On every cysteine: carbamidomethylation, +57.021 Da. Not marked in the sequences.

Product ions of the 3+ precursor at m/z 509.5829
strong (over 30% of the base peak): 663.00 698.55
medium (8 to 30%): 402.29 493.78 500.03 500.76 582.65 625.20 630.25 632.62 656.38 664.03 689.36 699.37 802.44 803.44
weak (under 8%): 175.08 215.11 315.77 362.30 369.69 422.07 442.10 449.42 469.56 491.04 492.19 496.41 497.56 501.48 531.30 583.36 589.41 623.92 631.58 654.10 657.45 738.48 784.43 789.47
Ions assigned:
m/z 496.41: y4
m/z 625.20: y5
m/z 738.48: y6
m/z 369.69: y6^2
m/z 582.65: y10^2
m/z 663.00: y11^2
m/z 698.55: y12^2
m/z 589.41: b5
m/z 789.47: b7
m/z 689.36: y12-18^2
m/z 175.08: a2
Call: MACLLAELEDHPK, 0.99
PTMs: only the fixed ones
Bond coverage: 7 of 12
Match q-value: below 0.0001
Neutral mass: 1525.727 Da
Order not fixed by the main ion series: A6-E7, D10-K13

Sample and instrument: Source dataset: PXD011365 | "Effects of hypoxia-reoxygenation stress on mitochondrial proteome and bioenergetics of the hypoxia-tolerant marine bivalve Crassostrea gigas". Taxon: Magallana gigas. The sample: material: gill mitochondria; extract: phosphoprotein-enriched mitochondrial proteins. The digestion used trypsin. Fragment tolerance: 0.5 m/z.